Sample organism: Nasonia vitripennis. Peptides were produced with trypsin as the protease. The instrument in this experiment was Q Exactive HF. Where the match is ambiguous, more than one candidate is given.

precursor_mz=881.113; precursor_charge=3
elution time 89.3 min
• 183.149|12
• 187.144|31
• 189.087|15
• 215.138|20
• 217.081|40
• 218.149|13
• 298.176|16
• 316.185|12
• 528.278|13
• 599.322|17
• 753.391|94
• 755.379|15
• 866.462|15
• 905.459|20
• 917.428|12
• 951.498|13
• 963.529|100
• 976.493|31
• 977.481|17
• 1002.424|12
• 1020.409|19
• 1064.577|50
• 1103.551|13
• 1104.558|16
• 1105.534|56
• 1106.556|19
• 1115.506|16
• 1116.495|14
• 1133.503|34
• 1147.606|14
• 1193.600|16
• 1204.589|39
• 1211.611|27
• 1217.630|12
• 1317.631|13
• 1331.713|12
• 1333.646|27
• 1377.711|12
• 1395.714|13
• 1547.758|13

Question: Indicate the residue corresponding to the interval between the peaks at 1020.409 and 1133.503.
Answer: Between the peaks lies a gap of 113.094, matching leucine or isoleucine (L/I), for which the residue mass is 113.084.

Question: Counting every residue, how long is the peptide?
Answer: It contains 24 residues.

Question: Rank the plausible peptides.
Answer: {"SELGGNFEDAIIALM(+15.99)TPLPQFYAK": "99%"}

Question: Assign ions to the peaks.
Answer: 218.15 -> y2 +AK; 528.28 -> y4 +FY; 753.39 -> y6 +PQ; 866.46 -> y7 +L; 963.53 -> y8 +P; 1064.58 -> y9 +T; 1211.61 -> y10 +M(+15.99); 1395.71 -> y12 +AL; 217.08 -> b2 +SE; 1020.41 -> b10; 1133.50 -> b11 +I; 1317.63 -> b13 +IA; 1147.61 -> y10-CH4SO; 1193.60 -> y10-H2O; 1377.71 -> y12-H2O; 1002.42 -> b10-H2O; 1115.51 -> b11-H2O; 1116.50 -> b11-NH3; 189.09 -> a2
Probably co-isolated: TITLEVEASDTIENVK (2+, m/z 881.46): 215.14 -> b2; 316.19 -> b3; 905.46 -> y8; 976.49 -> y9; 1105.53 -> y10; 1333.65 -> y12